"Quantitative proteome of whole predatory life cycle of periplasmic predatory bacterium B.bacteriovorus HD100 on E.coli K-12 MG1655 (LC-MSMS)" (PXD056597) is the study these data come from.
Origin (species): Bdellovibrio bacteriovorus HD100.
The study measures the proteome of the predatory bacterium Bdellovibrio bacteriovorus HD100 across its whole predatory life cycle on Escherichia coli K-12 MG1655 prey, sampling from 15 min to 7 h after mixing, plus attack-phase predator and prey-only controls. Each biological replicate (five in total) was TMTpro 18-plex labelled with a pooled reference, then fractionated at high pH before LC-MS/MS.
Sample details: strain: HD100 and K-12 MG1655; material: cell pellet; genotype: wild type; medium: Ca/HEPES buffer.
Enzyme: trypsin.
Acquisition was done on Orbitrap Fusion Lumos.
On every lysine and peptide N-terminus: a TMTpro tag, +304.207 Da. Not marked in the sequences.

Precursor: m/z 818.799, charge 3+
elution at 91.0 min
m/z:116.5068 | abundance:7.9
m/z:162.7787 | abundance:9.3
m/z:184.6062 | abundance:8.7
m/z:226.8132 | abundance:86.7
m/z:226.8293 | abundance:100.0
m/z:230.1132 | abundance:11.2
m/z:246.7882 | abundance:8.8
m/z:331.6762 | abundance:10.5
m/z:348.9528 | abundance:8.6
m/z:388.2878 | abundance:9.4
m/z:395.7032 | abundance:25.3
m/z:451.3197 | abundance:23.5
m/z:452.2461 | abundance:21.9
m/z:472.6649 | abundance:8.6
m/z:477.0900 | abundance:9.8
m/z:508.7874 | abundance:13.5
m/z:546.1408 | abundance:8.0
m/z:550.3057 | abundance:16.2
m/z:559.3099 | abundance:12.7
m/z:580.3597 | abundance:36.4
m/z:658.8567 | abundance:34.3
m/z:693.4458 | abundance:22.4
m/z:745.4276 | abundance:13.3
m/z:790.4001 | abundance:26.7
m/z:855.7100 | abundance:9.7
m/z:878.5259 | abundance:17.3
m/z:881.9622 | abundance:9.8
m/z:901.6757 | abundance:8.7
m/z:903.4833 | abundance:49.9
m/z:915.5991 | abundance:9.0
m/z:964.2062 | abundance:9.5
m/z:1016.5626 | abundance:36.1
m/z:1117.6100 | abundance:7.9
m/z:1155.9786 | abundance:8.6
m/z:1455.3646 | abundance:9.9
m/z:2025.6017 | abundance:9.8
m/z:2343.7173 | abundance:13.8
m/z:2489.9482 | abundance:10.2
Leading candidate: NQDQLITQAFLNAIEK
Est. probability: 99%
Molecular formula: C97[13C]14H182N24[15N]4O33 | Explained intensity: 30% | Backbone bonds with an ion: 8 of 15 | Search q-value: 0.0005 | From protein: Penicillin G acylase (Bd2313, Q6MKS0) | Protein positions: 602-617 | Order taken from the database: N1-Q4, Q8-L11, N12-A13
Fragment annotation: y1 = 451.3197 | y2 = 580.3597 | y3 = 693.4458 | b4 = 790.4001 | y5 = 878.5259 | b5 = 903.4833 | b6 = 1016.5626 | b7 = 1117.6100